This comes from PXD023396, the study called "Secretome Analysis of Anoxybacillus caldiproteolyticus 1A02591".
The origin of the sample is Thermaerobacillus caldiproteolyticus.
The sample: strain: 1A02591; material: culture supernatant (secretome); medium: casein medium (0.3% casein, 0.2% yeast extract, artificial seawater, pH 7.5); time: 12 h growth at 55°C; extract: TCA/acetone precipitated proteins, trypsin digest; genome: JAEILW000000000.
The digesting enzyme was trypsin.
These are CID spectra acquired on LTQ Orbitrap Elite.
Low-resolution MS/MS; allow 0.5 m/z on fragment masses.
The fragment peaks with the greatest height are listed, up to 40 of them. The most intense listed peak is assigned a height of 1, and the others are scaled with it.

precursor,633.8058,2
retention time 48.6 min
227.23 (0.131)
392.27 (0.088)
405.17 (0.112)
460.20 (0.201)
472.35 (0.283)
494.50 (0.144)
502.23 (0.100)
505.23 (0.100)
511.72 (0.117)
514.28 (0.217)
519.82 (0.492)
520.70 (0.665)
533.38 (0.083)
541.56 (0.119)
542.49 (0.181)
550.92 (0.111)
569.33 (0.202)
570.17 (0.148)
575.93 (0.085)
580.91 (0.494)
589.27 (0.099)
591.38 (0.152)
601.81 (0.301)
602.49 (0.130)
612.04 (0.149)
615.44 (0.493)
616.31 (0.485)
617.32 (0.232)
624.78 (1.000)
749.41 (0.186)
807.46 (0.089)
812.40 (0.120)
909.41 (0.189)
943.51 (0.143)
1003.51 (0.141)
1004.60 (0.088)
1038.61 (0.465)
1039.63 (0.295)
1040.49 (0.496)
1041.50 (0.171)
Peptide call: IIMC[Carbamidomethyl]SAMGQQK, firm, 98%
PTMs: carbamidomethylation on C4
Explained intensity: 35%
Bonds covered: 5 of 10
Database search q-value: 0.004
Source protein: Two-component system chemotaxis response regulator CheY (HNR31_003251, A0A7V9Z9G5)
Residues: 77-87
Precursor neutral mass: 1265.597 Da
Stretches of unproven order: S5-A6, G8-K11
Fragment assignments: y4 460.20 | y5 591.38 | y7 749.41 | y8 909.41 | y9 1040.49 | y9^2 520.70 | b2 227.23 | b7 807.46 | precursor-18^2 624.78 | y9 13C 1041.50